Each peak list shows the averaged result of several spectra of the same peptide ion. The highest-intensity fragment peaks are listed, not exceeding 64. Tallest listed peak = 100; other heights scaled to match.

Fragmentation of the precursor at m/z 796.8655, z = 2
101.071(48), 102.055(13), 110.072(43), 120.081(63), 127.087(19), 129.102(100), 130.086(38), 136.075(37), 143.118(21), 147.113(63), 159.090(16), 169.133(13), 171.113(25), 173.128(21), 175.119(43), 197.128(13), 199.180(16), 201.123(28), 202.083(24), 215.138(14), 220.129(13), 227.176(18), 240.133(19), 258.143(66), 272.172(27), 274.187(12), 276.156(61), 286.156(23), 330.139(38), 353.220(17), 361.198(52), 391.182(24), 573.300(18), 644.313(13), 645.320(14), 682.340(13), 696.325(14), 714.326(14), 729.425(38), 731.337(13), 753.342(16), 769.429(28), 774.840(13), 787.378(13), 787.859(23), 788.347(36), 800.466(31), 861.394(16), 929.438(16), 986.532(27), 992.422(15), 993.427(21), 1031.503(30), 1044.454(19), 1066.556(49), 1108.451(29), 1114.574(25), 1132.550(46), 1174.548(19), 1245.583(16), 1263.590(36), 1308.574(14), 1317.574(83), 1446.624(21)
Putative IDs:
  SNQMTGLFSTIDEK plus a sodium ion in place of a proton (+21.982 Da), site not determined, 0.99
Protein match: Inhibitor of vertebrate lysozyme (ivy, P0AD59)
Residues: 103-116
Fragment ions:
| m/z | ion |
|---|---|
| 147.113 | y1 |
| 276.156 | y2 |
| 714.326 | y6 |
| 861.394 | y7 |
| 1031.503 | y9 |
| 1132.550 | y10 |
| 1263.590 | y11 |
| 696.325 | y12^2 |
| 753.342 | y13^2 |
| 202.083 | b2 |
| 330.139 | b3 |
| 1317.574 | b12 |
| 1446.624 | b13 |
| 129.102 | y1-H2O |
| 130.086 | y1-NH3 |
| 258.143 | y2-H2O |
| 1245.583 | y11-H2O |
| 787.859 | prec-H2O^2 |
| 788.347 | prec-NH3^2 |
| 143.118 | internal GL-CO |
| 171.113 | internal GL |
| 197.128 | internal TI-H2O |
| 215.138 | internal TI |
| 101.071 | Q immonium |
| 102.055 | E immonium |
| 120.081 | F immonium |

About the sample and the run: The analysed material came from Escherichia coli. The method of fragmentation was HCD.